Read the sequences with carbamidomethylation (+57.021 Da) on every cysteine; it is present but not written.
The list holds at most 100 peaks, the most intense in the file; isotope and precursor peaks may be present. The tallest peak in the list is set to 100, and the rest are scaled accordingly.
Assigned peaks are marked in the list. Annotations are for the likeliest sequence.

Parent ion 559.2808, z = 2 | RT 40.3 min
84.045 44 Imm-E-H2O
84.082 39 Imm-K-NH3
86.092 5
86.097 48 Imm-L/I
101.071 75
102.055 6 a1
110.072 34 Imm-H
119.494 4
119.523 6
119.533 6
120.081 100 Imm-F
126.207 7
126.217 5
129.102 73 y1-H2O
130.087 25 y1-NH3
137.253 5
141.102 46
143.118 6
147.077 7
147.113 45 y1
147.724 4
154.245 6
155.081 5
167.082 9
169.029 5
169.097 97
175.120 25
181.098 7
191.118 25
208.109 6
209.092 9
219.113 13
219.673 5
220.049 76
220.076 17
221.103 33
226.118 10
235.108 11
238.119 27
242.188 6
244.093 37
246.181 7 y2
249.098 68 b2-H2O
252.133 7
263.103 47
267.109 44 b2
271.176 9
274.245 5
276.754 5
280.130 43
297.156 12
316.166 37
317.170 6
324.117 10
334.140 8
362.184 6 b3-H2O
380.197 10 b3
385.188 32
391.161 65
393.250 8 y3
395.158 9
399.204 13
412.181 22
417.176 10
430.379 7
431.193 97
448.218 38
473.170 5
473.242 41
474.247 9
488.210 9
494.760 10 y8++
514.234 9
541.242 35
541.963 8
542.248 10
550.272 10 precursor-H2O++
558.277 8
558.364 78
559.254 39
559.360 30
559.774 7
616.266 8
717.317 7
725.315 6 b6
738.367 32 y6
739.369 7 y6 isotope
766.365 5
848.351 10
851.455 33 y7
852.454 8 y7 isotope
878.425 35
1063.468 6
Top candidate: EHLSEEFVK
Confidence: firm
Alternatives: none
Modifications: none
Molecular formula: C50H76N12O17
Monoisotopic mass: 1116.5451 Da
Error: +1.7 ppm
Matched intensity: 32%
Protein: Glutathione S transferase E13, isoform A (GstE13, Q7JVI6)
Precursor neutral mass: 1116.547 Da
Residues the ladder does not order: S4-E6

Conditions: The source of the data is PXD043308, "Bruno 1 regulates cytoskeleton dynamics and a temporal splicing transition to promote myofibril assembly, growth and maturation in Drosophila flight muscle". Organism of origin: Drosophila melanogaster. The sample: material: flight muscle. Peptides were generated by digestion with trypsin. MS/MS on Q Exactive HF, fragmentation by HCD.